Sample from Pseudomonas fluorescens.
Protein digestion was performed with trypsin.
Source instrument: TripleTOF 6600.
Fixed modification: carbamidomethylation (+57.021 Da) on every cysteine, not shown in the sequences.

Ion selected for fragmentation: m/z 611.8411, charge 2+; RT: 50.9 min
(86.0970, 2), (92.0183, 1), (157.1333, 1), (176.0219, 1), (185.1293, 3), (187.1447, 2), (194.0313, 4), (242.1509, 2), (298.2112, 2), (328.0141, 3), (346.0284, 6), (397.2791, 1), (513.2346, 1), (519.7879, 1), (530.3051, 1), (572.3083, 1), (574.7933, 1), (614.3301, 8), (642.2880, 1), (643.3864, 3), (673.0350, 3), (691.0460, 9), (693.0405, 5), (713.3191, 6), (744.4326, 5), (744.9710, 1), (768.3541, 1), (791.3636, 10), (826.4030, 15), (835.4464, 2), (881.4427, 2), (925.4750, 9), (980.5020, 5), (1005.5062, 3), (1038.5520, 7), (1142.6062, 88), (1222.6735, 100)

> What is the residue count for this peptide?
Peptide length = 11 residues.

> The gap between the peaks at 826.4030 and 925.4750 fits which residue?
The observed gap, 99.0720, agrees with the residue mass of valine (V), 99.0684.

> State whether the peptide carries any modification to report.
Negative.

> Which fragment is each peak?
513.2346 = y_4, 642.2880 = y_5, 713.3191 = y_6, 826.4030 = y_7, 925.4750 = y_8, 1038.5520 = y_9, 519.7879 = y_9++, 185.1293 = b_2, 298.2112 = b_3, 397.2791 = b_4, 157.1333 = a_2, 1222.6735 = p, 86.0970 = immonium L/I

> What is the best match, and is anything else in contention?
AILVIAEHDNK (confidence 99%)

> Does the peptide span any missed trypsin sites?
The peptide contains none.

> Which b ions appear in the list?
b2, b3 and b4.

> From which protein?
Electron transfer flavoprotein subunit alpha (E4T65_03220, A0A4Y9TSM2), residues 2 to 12.